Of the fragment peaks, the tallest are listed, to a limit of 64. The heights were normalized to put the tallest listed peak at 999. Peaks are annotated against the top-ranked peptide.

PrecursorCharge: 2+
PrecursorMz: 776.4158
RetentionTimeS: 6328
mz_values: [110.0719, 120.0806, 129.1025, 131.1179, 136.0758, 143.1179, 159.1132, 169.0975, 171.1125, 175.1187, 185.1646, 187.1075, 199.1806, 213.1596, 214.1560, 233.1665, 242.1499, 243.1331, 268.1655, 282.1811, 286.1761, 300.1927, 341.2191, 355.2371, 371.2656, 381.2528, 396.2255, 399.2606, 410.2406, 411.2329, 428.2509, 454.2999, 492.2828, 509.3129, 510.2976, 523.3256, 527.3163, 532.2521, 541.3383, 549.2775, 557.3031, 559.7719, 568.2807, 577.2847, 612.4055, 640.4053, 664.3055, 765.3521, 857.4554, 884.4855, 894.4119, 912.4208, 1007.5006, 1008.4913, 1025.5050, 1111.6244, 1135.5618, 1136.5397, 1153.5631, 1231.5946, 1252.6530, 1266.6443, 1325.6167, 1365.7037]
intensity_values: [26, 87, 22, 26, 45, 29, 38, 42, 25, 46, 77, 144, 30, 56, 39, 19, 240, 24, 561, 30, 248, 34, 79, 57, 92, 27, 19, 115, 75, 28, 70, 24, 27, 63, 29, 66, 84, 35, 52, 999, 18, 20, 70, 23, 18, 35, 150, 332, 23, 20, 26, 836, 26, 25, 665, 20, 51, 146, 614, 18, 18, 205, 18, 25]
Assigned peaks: y1 +R (175.1187), y4 +PNY (549.2775), y5 +D (664.3055), y6 +T (765.3521), y7 +F (912.4208), y8 +L (1025.5050), y9 +Q (1153.5631), y9++ (577.2847), y10 +I (1266.6443), y11 +V (1365.7037), b2 +VS (187.1075), b3 +V (286.1761), b4 +I (399.2606), b5 +Q (527.3163), b6 +L (640.4053), y4-NH3 (532.2521), y7-H2O (894.4119), y8-H2O (1007.5006), y9-H2O (1135.5618), y9-NH3 (1136.5397), y9-H2O++ (568.2807), b2-H2O (169.0975), b3-H2O (268.1655), b4-H2O (381.2528), b5-H2O (509.3129), a2 (159.1132), a4 (371.2656), a6 (612.4055), int VI-CO (185.1646), int VI (213.1596), int IQ-CO (214.1560), int IQ (242.1499), int SVI-H2O (282.1811), int SVI (300.1927), int VIQ (341.2191), int SVIQ (428.2509), int VIQL (454.2999), imm(F) (120.0806), imm(Y) (136.0758)
Peptide candidates: {"VSVIQLFTDPNYR": "99%"}
Calculated mass: 1550.8093 Da; Error: +5.0 ppm; Intensity explained: 90%; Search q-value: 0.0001; Order taken from the database: V1-S2, P10-Y12

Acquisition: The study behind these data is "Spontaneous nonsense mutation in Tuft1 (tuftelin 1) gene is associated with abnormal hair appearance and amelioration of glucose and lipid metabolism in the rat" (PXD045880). Biological source: Rattus norvegicus. Conditions of this sample: strain: BXH6 recombinant inbred; material: liver; genotype: Tuft1 nonsense mutant. Digest: trypsin. Note that the data were acquired on Orbitrap Exploris 480 with HCD fragmentation.